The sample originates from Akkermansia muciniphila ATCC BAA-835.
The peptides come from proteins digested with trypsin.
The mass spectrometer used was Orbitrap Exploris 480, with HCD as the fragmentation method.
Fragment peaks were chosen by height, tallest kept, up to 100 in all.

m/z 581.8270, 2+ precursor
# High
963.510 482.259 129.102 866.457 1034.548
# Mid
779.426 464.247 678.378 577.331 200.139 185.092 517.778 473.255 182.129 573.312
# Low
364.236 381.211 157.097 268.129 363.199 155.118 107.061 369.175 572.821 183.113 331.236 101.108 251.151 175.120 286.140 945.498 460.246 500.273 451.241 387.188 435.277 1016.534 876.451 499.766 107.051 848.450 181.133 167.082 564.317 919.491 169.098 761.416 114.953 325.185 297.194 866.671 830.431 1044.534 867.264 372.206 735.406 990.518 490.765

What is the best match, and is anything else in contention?
KAPSTTITTSR
Confidence in the match: very high, 99%
Competing matches: none in contention

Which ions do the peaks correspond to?
y1	175.120
y3	363.199
y4	464.247
y5	577.331
y6	678.378
y7	779.426
y8	866.457
y9	963.510
y9(2+)	482.259
y10	1034.548
y10(2+)	517.778
b2	200.139
b3	297.194
y7-H2O	761.416
y7-H2O(2+)	381.211
y8-H2O	848.450
y9-H2O	945.498
y9-H2O(2+)	473.255
y10-H2O	1016.534
b2-H2O	182.129
b2-NH3	183.113
a1	101.108
p-H2O(2+)	572.821
p-NH3(2+)	573.312
PS-CO internal	157.097
PS-H2O internal	167.082
AP internal	169.098
PS internal	185.092
PST-H2O internal	268.129
PST internal	286.140
PSTT internal	387.188
PSTTI internal	500.273